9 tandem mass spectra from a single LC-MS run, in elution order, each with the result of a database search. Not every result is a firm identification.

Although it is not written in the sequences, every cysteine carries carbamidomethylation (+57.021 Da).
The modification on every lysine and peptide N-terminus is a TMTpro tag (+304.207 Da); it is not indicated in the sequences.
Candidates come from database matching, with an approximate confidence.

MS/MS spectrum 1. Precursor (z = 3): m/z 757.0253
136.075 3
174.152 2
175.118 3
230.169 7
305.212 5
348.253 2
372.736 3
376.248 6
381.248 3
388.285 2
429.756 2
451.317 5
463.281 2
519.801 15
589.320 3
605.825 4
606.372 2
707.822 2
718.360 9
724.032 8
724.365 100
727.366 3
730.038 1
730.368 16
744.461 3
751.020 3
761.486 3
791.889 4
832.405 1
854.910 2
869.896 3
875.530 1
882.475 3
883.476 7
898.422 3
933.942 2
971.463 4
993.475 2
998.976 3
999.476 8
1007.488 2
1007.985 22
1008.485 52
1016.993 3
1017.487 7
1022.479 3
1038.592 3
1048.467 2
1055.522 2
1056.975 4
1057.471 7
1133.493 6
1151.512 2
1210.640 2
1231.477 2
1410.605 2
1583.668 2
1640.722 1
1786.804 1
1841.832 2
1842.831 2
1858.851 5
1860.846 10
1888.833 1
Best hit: ASGS[Phospho]ENEGDYNPGRK
Certainty: near certain, 98%
Explained intensity: 49%
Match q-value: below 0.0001
Interpreted peaks:
| m/z | ion |
|---|---|
| 451.317 | y1 |
| 761.486 | y4 |
| 381.248 | y4++ |
| 875.530 | y5 |
| 1038.592 | y6 |
| 519.801 | y6++ |
| 1210.640 | y8 |
| 605.825 | y8++ |
| 727.366 | y10++ |
| 791.889 | y11++ |
| 376.248 | b1 |
| 463.281 | b2 |
| 1231.477 | b9 |
| 744.461 | y4-NH3 |
| 372.736 | y4-NH3++ |
| 429.756 | y5-NH3++ |
| 854.910 | y13-H3PO4++ |
| 898.422 | y14-H3PO4++ |
| 589.320 | b4-H3PO4 |
| 718.360 | b5-H3PO4 |
| 832.405 | b6-H3PO4 |
| 1133.493 | b9-H3PO4 |
| 1410.605 | b11-H3PO4 |
| 348.253 | a1 |
| 724.365 | parent-H3PO4+++ |
| 751.020 | parent-H2O+++ |
| 136.075 | imm Y |
| 305.212 | cleaved tag |

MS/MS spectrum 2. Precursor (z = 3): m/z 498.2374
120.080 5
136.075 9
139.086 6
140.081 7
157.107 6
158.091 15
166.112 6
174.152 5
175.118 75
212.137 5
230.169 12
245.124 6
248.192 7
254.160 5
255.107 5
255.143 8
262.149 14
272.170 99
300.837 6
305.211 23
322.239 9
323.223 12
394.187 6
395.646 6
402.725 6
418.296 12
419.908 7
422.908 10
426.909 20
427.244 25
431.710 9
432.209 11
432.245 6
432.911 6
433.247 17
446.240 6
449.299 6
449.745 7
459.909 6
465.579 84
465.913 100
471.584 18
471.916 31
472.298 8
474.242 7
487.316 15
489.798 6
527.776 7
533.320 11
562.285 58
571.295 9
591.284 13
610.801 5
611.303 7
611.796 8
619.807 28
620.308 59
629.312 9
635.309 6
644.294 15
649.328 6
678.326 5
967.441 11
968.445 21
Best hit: IDRDSYS[Phospho]PR
Certainty: near certain, 99%
Explained intensity: 52%
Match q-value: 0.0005
Interpreted peaks:
| m/z | ion |
|---|---|
| 175.118 | y1 |
| 272.170 | y2 |
| 418.296 | b1 |
| 533.320 | b2 |
| 402.725 | b4++ |
| 446.240 | b5++ |
| 527.776 | b6++ |
| 157.107 | y1-H2O |
| 158.091 | y1-NH3 |
| 254.160 | y2-H2O |
| 255.143 | y2-NH3 |
| 591.284 | y5-H3PO4 |
| 431.710 | y7-H3PO4++ |
| 562.285 | b7-H3PO4++ |
| 465.579 | parent-H3PO4+++ |
| 136.075 | imm Y |
| 305.211 | cleaved tag |
| 465.913 | parent-H3PO4+++ isotope |

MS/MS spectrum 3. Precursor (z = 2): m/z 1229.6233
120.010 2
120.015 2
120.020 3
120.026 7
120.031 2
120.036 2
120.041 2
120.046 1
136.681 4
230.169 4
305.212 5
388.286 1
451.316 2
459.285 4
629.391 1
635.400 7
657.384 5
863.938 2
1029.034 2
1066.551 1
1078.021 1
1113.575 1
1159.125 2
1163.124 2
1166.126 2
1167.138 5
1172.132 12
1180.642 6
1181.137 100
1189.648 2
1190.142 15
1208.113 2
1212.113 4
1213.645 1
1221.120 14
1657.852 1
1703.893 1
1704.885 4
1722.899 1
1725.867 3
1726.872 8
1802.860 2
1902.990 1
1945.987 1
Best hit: PGPTPSGTNVGSSGRS[Phospho]PSK
Certainty: likely, 65%
Also possible: PGPTPSGTNVGS[Phospho]SGRSPSK - long shot, 15%; PGPTPSGTNVGSS[Phospho]GRSPSK - long shot, 10%
The fragments leave the site open.
Interpreted peaks for the leading candidate:
| m/z | ion |
|---|---|
| 451.316 | y1 |
| 635.400 | y3 |
| 459.285 | b2 |
| 657.384 | b4 |
| 1113.575 | b9 |
| 1703.893 | y15-H3PO4 |
| 1725.867 | b16-H3PO4 |
| 629.391 | a4 |
| 1180.642 | parent-H3PO4++ |
| 1221.120 | parent-NH3++ |
| 305.212 | cleaved tag |

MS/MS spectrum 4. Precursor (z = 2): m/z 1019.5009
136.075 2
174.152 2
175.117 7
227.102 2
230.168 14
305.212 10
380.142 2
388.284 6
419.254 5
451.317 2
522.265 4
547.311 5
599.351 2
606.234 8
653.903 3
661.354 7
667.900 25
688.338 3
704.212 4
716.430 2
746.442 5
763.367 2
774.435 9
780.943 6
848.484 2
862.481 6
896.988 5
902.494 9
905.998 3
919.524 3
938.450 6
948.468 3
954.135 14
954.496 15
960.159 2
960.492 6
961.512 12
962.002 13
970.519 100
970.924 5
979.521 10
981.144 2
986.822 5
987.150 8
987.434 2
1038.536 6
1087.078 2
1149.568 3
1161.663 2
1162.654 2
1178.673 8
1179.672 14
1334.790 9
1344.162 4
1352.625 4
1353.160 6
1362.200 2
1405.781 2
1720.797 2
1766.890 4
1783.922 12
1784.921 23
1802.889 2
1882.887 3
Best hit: NQNIQKPEYS[Phospho]E
Certainty: near certain, 99%
Explained intensity: 47%
Interpreted peaks:
| m/z | ion |
|---|---|
| 704.212 | y5 |
| 419.254 | b1 |
| 547.311 | b2 |
| 661.354 | b3 |
| 774.435 | b4 |
| 902.494 | b5 |
| 1334.790 | b6 |
| 667.900 | b6++ |
| 716.430 | b7++ |
| 780.943 | b8++ |
| 862.481 | b9++ |
| 380.142 | y3-H3PO4 |
| 606.234 | y5-H3PO4 |
| 1038.536 | y6-H3PO4 |
| 896.988 | b10-H3PO4++ |
| 746.442 | a4 |
| 970.519 | parent-H3PO4++ |
| 227.102 | int. PE |
| 136.075 | imm Y |
| 305.212 | cleaved tag |

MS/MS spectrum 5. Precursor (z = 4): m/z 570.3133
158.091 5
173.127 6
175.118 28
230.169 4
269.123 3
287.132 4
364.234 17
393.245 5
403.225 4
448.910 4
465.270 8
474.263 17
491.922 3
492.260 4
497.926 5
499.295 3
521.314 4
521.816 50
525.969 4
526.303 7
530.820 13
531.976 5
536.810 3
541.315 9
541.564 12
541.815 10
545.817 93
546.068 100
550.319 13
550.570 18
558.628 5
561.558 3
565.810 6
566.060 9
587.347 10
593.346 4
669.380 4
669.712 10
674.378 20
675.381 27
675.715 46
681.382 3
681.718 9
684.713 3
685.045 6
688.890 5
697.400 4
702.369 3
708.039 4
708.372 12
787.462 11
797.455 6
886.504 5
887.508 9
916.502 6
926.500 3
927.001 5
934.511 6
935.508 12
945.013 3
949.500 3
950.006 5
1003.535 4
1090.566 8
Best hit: RKQS[Phospho]SSEISLAVER
Certainty: very likely, 85%
Also possible: RKQSS[Phospho]SEISLAVER - long shot, 15%
The fragments leave the site open.
Explained intensity: 46%
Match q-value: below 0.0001
Interpreted peaks for the leading candidate:
| m/z | ion |
|---|---|
| 175.118 | y1 |
| 403.225 | y3 |
| 474.263 | y4 |
| 587.347 | y5 |
| 674.378 | y6 |
| 787.462 | y7 |
| 916.502 | y8 |
| 1003.535 | y9 |
| 1090.566 | y10 |
| 497.926 | b7+++ |
| 158.091 | y1-NH3 |
| 287.132 | y2-NH3 |
| 697.400 | b7-H3PO4++ |
| 797.455 | b9-H3PO4++ |
| 545.817 | parent-H3PO4++++ |
| 565.810 | parent-H2O++++ |
| 566.060 | parent-NH3++++ |
| 546.068 | parent-H3PO4++++ isotope |

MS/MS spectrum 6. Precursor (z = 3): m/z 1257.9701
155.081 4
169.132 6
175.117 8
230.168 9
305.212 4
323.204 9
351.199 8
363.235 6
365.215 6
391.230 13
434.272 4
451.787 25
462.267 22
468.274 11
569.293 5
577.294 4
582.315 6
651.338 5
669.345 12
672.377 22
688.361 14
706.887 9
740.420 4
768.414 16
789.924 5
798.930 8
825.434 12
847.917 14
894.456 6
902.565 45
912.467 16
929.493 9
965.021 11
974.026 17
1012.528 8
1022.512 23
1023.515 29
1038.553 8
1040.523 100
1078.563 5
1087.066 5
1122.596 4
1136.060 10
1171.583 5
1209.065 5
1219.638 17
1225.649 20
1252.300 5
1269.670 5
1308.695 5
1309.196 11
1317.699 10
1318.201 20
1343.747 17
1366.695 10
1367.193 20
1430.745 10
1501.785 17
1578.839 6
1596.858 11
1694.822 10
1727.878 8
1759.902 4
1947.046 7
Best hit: YGGSVGSQPPPVAPEPGPVPSS[Phospho]PSQEPPTKR
Certainty: near certain, 98%
Explained intensity: 80%
Interpreted peaks:
| m/z | ion |
|---|---|
| 175.117 | y1 |
| 902.565 | y5 |
| 451.787 | y5++ |
| 1343.747 | y9 |
| 672.377 | y9++ |
| 1694.822 | y12 |
| 847.917 | y12++ |
| 1136.060 | y18++ |
| 1171.583 | y19++ |
| 1366.695 | y23++ |
| 468.274 | b1 |
| 582.315 | b3 |
| 669.345 | b4 |
| 768.414 | b5 |
| 825.434 | b6 |
| 912.467 | b7 |
| 1040.523 | b8 |
| 1430.745 | b12 |
| 1501.785 | b13 |
| 1727.878 | b15 |
| 706.887 | y10-H3PO4++ |
| 1596.858 | y12-H3PO4 |
| 798.930 | y12-H3PO4++ |
| 1947.046 | y16-H3PO4 |
| 974.026 | y16-H3PO4++ |
| 1038.553 | y17-H3PO4++ |
| 1087.066 | y18-H3PO4++ |
| 1122.596 | y19-H3PO4++ |
| 1317.699 | y23-H3PO4++ |
| 651.338 | b4-H2O |
| 894.456 | b7-H2O |
| 1022.512 | b8-H2O |
| 740.420 | a5 |
| 1012.528 | a8 |
| 1252.300 | parent-NH3+++ |
| 155.081 | int. PG |
| 351.199 | int. PGPV |
| 365.215 | int. PPVA |
| 391.230 | int. PPPV |
| 462.267 | int. PPPVA |
| 577.294 | int. PEPGPV |
| 305.212 | cleaved tag |
| 1023.515 | b8-H2O isotope |
| 1318.201 | y23-H3PO4++ isotope |
| 1367.193 | y23++ isotope |

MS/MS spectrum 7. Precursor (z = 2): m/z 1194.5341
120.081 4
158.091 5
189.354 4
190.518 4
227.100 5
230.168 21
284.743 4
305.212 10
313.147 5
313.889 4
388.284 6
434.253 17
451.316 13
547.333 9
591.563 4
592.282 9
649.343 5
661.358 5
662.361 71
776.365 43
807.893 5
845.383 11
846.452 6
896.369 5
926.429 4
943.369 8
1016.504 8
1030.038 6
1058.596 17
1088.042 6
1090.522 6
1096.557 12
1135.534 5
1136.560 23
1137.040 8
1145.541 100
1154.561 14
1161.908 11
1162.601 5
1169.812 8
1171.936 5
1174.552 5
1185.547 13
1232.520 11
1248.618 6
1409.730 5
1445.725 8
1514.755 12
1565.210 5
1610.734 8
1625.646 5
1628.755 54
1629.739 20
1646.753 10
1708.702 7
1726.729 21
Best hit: ELDPSLVSANDS[Phospho]PSGMQTR
Certainty: very likely, 90%
Explained intensity: 46%
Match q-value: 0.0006
Interpreted peaks:
| m/z | ion |
|---|---|
| 592.282 | y5 |
| 776.365 | y7 |
| 943.369 | y8 |
| 1726.729 | y16 |
| 434.253 | b1 |
| 547.333 | b2 |
| 662.361 | b3 |
| 846.452 | b5 |
| 1058.596 | b7 |
| 1445.725 | b11 |
| 158.091 | y1-NH3 |
| 845.383 | y8-H3PO4 |
| 1232.520 | y12-H3PO4 |
| 1628.755 | y16-H3PO4 |
| 1514.755 | b12-H3PO4 |
| 1185.547 | parent-H2O++ |
| 305.212 | cleaved tag |

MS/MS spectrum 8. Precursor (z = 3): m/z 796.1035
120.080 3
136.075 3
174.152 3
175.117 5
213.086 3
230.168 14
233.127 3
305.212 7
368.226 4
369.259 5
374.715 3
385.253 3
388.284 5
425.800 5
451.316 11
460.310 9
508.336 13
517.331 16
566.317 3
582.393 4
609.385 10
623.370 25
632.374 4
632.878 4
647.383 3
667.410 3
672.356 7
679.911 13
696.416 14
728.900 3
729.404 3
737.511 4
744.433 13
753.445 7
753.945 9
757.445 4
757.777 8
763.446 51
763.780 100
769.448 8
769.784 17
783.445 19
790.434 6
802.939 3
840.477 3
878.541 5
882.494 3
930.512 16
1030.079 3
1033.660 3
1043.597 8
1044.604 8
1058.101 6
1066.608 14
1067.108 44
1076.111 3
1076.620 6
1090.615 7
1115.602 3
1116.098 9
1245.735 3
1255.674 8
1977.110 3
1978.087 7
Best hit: KLS[Phospho]NPDIFSSTGK
Certainty: near certain, 99%
Explained intensity: 63%
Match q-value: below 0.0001
Interpreted peaks:
| m/z | ion |
|---|---|
| 451.316 | y1 |
| 508.336 | y2 |
| 609.385 | y3 |
| 696.416 | y4 |
| 783.445 | y5 |
| 930.512 | y6 |
| 1043.597 | y7 |
| 1255.674 | y9 |
| 737.511 | b1 |
| 369.259 | b1++ |
| 425.800 | b2++ |
| 566.317 | b4++ |
| 672.356 | b6++ |
| 728.900 | b7++ |
| 460.310 | b3-H3PO4++ |
| 1033.660 | b4-H3PO4 |
| 517.331 | b4-H3PO4++ |
| 1245.735 | b6-H3PO4 |
| 623.370 | b6-H3PO4++ |
| 679.911 | b7-H3PO4++ |
| 753.445 | b8-H3PO4++ |
| 840.477 | b10-H3PO4++ |
| 763.446 | parent-H3PO4+++ |
| 790.434 | parent-NH3+++ |
| 213.086 | int. PD |
| 120.080 | imm F |
| 305.212 | cleaved tag |
| 729.404 | b7++ isotope |
| 753.945 | b8-H3PO4++ isotope |
| 763.780 | parent-H3PO4+++ isotope |
| 1044.604 | y7 isotope |

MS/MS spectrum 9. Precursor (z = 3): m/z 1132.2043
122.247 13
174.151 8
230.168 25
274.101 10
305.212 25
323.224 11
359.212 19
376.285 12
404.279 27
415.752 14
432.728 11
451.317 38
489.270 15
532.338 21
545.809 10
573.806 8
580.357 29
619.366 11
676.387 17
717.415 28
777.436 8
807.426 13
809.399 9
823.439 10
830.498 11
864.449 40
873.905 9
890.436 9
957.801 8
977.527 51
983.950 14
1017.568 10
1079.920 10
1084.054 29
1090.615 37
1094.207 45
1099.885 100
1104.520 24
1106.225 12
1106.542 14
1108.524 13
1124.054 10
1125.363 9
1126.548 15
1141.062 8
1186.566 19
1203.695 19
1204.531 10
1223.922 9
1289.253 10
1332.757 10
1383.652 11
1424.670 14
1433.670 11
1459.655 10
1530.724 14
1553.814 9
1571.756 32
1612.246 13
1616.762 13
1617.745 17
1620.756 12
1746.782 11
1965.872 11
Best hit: VQSGMGLILQGYESGS[Phospho]EEEGEIHEK
Certainty: toss-up, 50%
Also possible: VQSGMGLILQGYES[Phospho]GSEEEGEIHEK - toss-up, 45%
The fragments leave the site open.
Interpreted peaks for the leading candidate:
| m/z | ion |
|---|---|
| 451.317 | y1 |
| 580.357 | y2 |
| 717.415 | y3 |
| 359.212 | y3++ |
| 830.498 | y4 |
| 415.752 | y4++ |
| 404.279 | b1 |
| 532.338 | b2 |
| 619.366 | b3 |
| 676.387 | b4 |
| 807.426 | b5 |
| 864.449 | b6 |
| 977.527 | b7 |
| 1090.615 | b8 |
| 1203.695 | b9 |
| 1616.762 | y12-H3PO4 |
| 1965.872 | y15-H3PO4 |
| 376.285 | a1 |
| 274.101 | int. ESG |
| 305.212 | cleaved tag |

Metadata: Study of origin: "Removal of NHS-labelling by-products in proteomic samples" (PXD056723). The study covers Homo sapiens and Bos taurus. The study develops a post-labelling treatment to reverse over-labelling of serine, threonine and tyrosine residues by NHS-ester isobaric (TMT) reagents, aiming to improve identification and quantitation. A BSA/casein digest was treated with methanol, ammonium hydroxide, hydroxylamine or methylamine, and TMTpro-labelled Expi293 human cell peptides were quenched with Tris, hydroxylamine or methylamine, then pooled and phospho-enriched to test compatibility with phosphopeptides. The sample: strain: Expi293; material: cell line tryptic peptides; treatment: pooled quench conditions; extract: phosphopeptide enriched (Zr IMAC); pooled channels: Tris, hydroxylamine, methylamine quench. Enzyme: trypsin. MS/MS on Orbitrap Ascend, fragmentation by HCD.